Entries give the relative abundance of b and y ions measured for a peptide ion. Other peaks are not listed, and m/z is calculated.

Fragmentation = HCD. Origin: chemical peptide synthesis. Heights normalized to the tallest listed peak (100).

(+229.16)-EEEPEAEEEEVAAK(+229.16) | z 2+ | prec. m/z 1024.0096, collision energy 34
  359.213 = 34 = b1
  376.276 = 54 = y1
  447.313 = 48 = y2
  488.255 = 53 = b2
  518.350 = 52 = y3
  617.298 = 100 = b3
  617.418 = 27 = y4
  714.351 = 4 = b4
  715.864 = 3 = y11++
  746.461 = 18 = y5
  843.393 = 27 = b5
  875.504 = 16 = y6
  914.430 = 16 = b6
  1004.546 = 18 = y7
  1043.473 = 19 = b7
  1133.589 = 11 = y8
  1172.516 = 15 = b8
  1204.626 = 15 = y9
  1301.558 = 13 = b9
  1333.668 = 3 = y10
  1430.721 = 55 = y11
  1529.669 = 13 = b11
  1559.764 = 7 = y12
  1600.706 = 11 = b12
  1671.744 = 7 = b13
  1688.806 = 4 = y13

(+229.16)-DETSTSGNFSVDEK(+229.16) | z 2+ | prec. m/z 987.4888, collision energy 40
  345.197 = 100 = b1
  376.276 = 93 = y1
  474.240 = 68 = b2
  505.318 = 93 = y2
  575.287 = 38 = b3
  620.345 = 33 = y3
  662.319 = 32 = b4
  719.414 = 10 = y4
  763.367 = 21 = b5
  806.446 = 15 = y5
  850.399 = 14 = b6
  907.421 = 12 = b7
  953.514 = 9 = y6
  1021.464 = 35 = b8
  1168.532 = 9 = b9
  1255.564 = 5 = b10
  1469.659 = 6 = b12

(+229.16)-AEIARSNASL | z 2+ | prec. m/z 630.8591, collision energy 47
  132.102 = 16 = y1
  219.134 = 19 = y2
  290.171 = 1 = y3
  301.207 = 32 = b1
  385.740 = 11 = b5++
  429.256 = 9 = b6++
  430.250 = 100 = b2
  486.277 = 7 = b7++
  521.796 = 2 = b8++
  543.334 = 69 = b3
  565.312 = 5 = b9++
  614.371 = 36 = b4
  647.347 = 3 = y6
  718.384 = 12 = y7
  831.468 = 8 = y8
  960.511 = 4 = y9

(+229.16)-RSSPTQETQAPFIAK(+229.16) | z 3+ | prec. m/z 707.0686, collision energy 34
  280.671 = 1 = b3++
  376.276 = 24 = y1
  379.722 = 2 = b5++
  386.271 = 2 = b1
  402.763 = 18 = y5++
  438.281 = 3 = y6++
  443.751 = 8 = b6++
  447.313 = 60 = y2
  473.303 = 1 = b2
  508.272 = 26 = b7++
  558.796 = 26 = b8++
  560.397 = 40 = y3
  622.825 = 100 = b9++
  658.344 = 66 = b10++
  706.870 = 9 = b11++
  758.436 = 2 = b5
  780.404 = 8 = b12++
  804.518 = 80 = y5
  836.946 = 4 = b13++
  875.555 = 13 = y6
  886.494 = 2 = b6
  1003.614 = 2 = y7
  1015.537 = 4 = b7
  1104.661 = 1 = y8
  1116.585 = 3 = b8
  1244.643 = 4 = b9
  1315.680 = 6 = b10

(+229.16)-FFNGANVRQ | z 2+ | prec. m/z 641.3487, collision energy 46
  147.076 = 22 = y1
  303.178 = 12 = y2
  377.239 = 77 = b1
  402.246 = 10 = y3
  516.289 = 12 = y4
  524.307 = 54 = b2
  587.326 = 3 = y5
  638.350 = 50 = b3
  644.347 = 9 = y6
  695.371 = 100 = b4
  758.390 = 8 = y7
  766.409 = 45 = b5
  880.451 = 36 = b6
  905.459 = 12 = y8

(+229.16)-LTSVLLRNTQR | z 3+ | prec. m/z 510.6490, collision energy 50
  175.119 = 73 = y1
  303.178 = 10 = y2
  337.688 = 1 = y5++
  343.254 = 48 = b1
  404.225 = 10 = y3
  444.302 = 54 = b2
  506.839 = 3 = b7++
  518.268 = 21 = y4
  531.334 = 100 = b3
  543.823 = 1 = y9++
  594.346 = 2 = y10++
  630.402 = 34 = b4
  743.486 = 13 = b5
  856.570 = 2 = b6

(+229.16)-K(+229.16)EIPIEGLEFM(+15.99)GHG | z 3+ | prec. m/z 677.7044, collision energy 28
  213.098 = 22 = y2
  270.120 = 16 = y3
  294.218 = 3 = b1++
  358.739 = 42 = b2++
  415.281 = 100 = b3++
  417.155 = 6 = y4
  463.807 = 6 = b4++
  520.349 = 17 = b5++
  564.224 = 7 = y5
  584.871 = 22 = b6++
  601.779 = 8 = y11++
  613.381 = 14 = b7++
  669.924 = 17 = b8++
  693.266 = 3 = y6
  716.471 = 3 = b2
  734.445 = 37 = b9++
  807.979 = 15 = b10++
  829.555 = 9 = b3
  863.372 = 5 = y8
  881.497 = 8 = b11++
  910.007 = 8 = b12++
  992.414 = 3 = y9
  1105.498 = 1 = y10
  1202.551 = 10 = y11

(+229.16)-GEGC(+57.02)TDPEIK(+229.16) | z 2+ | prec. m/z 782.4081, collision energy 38
  287.192 = 8 = b1
  376.276 = 37 = y1
  416.234 = 16 = b2
  473.256 = 5 = b3
  489.360 = 22 = y2
  618.402 = 3 = y3
  633.286 = 9 = b4
  715.455 = 97 = y4
  734.334 = 6 = b5
  830.482 = 2 = y5
  849.361 = 100 = b6
  931.530 = 2 = y6
  1075.456 = 12 = b8
  1148.582 = 3 = y8
  1188.540 = 3 = b9

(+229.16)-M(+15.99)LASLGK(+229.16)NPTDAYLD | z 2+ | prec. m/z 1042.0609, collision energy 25
  377.206 = 6 = b1
  490.290 = 6 = b2
  561.327 = 7 = b3
  588.365 = 3 = b7++
  645.386 = 13 = b8++
  648.359 = 3 = b4
  744.436 = 7 = b10++
  761.443 = 8 = b5
  794.357 = 10 = y7
  801.950 = 100 = b11++
  837.468 = 29 = b12++
  908.400 = 3 = y8
  919.000 = 55 = b13++
  975.542 = 80 = b14++
  1175.722 = 5 = b7
  1265.657 = 3 = y9
  1289.765 = 5 = b8
  1322.679 = 9 = y10
  1522.795 = 5 = y12
  1706.916 = 3 = y14

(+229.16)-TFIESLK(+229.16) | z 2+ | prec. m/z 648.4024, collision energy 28
  331.218 = 80 = b1
  376.276 = 67 = y1
  478.286 = 69 = b2
  489.360 = 16 = y2
  576.392 = 100 = y3
  591.370 = 80 = b3
  705.434 = 88 = y4
  720.413 = 80 = b4
  807.445 = 26 = b5
  818.518 = 50 = y5
  920.529 = 34 = b6
  965.587 = 92 = y6

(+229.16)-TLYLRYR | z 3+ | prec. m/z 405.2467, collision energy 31
  169.595 = 1 = y2++
  175.119 = 50 = y1
  247.645 = 4 = y3++
  331.218 = 45 = b1
  338.182 = 36 = y2
  385.719 = 8 = y5++
  438.779 = 34 = b5++
  442.261 = 16 = y6++
  444.302 = 100 = b2
  494.283 = 3 = y3
  520.311 = 10 = b6++
  607.365 = 50 = b3
  720.449 = 6 = b4
  770.431 = 3 = y5
  883.515 = 3 = y6